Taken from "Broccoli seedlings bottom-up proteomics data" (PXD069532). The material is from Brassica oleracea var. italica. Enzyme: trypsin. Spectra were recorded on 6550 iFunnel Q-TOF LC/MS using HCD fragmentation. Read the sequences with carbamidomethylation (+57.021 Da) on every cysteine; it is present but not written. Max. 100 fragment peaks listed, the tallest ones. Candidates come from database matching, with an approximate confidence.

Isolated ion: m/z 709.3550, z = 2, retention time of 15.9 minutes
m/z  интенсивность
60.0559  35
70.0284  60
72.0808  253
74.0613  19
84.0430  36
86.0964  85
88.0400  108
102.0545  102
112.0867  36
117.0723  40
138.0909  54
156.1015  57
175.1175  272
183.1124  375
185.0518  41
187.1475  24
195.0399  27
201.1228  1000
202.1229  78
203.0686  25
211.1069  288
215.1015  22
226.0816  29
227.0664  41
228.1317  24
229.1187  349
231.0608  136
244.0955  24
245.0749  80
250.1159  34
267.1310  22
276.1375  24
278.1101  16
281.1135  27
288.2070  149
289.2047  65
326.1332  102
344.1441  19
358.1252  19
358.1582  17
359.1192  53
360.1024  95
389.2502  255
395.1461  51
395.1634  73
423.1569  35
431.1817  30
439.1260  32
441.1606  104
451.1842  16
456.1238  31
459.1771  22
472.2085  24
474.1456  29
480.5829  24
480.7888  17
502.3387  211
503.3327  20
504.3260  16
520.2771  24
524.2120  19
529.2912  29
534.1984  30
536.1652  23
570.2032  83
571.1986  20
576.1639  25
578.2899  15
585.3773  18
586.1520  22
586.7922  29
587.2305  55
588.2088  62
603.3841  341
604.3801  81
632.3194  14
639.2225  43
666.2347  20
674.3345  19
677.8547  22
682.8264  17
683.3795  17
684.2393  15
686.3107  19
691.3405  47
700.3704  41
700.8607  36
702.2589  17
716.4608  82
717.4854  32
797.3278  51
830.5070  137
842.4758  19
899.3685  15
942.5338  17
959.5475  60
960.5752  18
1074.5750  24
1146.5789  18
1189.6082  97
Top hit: EVDDENLTLTLR, 99%
Precursor mass error: -10.0 ppm; Protein: Bet v I/Major latex protein domain-containing protein (BOLC1T01807H, A0A3P6F9M2); Organism: Brassica oleracea; Precursor neutral mass: 1416.695 Da; Order not shown by the fragments: E1-V2
Fragment ions:
y1 +R: 175.12
y2 +L: 288.21
y3 +T: 389.25
y4 +L: 502.34
y5 +T: 603.38
y6 +L: 716.46
y7 +N: 830.51
y8 +E: 959.55
y9 +D: 1074.58
y10 +D: 1189.61
b2 +EV: 229.12
b3 +D: 344.14
b4 +D: 459.18
b5 +E: 588.21
b6 +N: 702.26
y5-H2O: 585.38
y8-NH3: 942.53
y10-NH3^2+: 586.79
b2-H2O: 211.11
b3-H2O: 326.13
b4-H2O: 441.16
b5-H2O: 570.20
b6-H2O: 684.24
b7-H2O: 797.33
b8-NH3: 899.37
a1: 102.05
a2: 201.12
p-H2O^2+: 700.37
p-NH3^2+: 700.86
internal VD: 215.10
internal DE-H2O: 227.07
internal NL: 228.13
internal DD: 231.06
internal DE: 245.07
internal DEN: 359.12
internal DDE: 360.10
internal DDEN: 474.15
imm. V: 72.08
imm. T: 74.06
imm. E-H2O: 84.04
imm. L/I: 86.10
imm. D: 88.04
imm. R-NH3: 112.09